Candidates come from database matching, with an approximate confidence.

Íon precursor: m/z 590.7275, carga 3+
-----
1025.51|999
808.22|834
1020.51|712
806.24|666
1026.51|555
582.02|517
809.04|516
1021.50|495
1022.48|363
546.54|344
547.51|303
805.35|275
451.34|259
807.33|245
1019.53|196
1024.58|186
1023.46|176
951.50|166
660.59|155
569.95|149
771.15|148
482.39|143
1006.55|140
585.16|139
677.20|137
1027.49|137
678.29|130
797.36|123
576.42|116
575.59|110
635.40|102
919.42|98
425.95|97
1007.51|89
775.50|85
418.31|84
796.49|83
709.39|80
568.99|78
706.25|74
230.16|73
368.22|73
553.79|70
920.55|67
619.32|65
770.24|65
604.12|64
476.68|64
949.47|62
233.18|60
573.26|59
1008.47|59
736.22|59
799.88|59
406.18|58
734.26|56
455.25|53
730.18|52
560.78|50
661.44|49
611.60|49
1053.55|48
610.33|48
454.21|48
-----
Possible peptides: {"(tmtpro)-IK(tmtpro)LEGGIK(tmtpro)": 0.90}
Chemical formula: C63[13C]21H147N13[15N]6O20
Calculated mass: 1769.1596 Da
Error: +0.6 ppm
Matched intensity: 12%
Bonds covered: 6 of 7
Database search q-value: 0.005
Order taken from the database: E4-G5
Fragment annotation: y1 451.34, y7 2+ 677.20, b1 418.31, b2 2+ 425.95, b3 2+ 482.39, b5 2+ 575.59, b6 2+ 604.12, b7 2+ 660.59, y2-H2O or b4 2+ 546.54

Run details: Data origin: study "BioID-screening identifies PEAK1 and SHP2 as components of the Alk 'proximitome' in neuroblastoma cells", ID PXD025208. Organism: Homo sapiens. Sample conditions: strain: neuroblastoma cell line expressing inducible ALK-BirA*; material: cells; extract: streptavidin pull-down of biotinylated proteins. The sample was digested using trypsin. Acquisition details: instrument Orbitrap Fusion Lumos, fragmentation CID. MS2 resolution: low (0.5 m/z tolerance).